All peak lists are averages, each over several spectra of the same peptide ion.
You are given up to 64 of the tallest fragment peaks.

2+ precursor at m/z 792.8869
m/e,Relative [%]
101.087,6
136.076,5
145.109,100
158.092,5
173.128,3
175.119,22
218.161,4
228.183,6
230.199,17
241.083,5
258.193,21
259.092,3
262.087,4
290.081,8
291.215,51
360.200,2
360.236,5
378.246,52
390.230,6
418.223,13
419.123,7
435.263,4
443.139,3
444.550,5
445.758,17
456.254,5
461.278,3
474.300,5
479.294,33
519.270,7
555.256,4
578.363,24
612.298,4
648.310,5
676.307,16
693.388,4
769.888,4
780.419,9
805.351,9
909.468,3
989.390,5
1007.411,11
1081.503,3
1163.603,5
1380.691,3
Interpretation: (+144.10)-LC(+57.02)EEESDVTSK(+144.10)
Assignment confidence: almost certain, 99%
Chemical formula: C59[13C]6H109N15[15N]2O26S; Calculated mass: 1583.7592 Da; Share of listed intensity explained: 79%; Bonds covered: 9 of 10; From protein: Pentatricopeptide repeat-containing protein At1g02150 (At1g02150, Q8LPS6); Location: 463-473; Species: Arabidopsis thaliana; Stretches of unproven order: none
Peak labels: 145.109 is cleaved tag, 378.246 is y_2, 291.215 is y_1, 479.294 is y_3, 578.363 is y_4, 258.193 is b_1, 230.199 is a_1, 676.307 is b_4, 418.223 is b_2, 1007.411 is b_7, 805.351 is b_5, 780.419 is y_6, 290.081 is internal-C(+57.02)E, 519.270 is a_3, 419.123 is internal-C(+57.02)EE, 390.230 is a_2, 648.310 is a_4, 360.236 is y_2-H2O, 241.083 is internal-EE-H2O, 989.390 is b_7-H2O, 693.388 is y_5, 262.087 is internal-C(+57.02)E-CO, 909.468 is y_7, 259.092 is internal-EE, 461.278 is y_3-H2O

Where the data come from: Sample origin: Arabidopsis thaliana. The fragmentation method was HCD.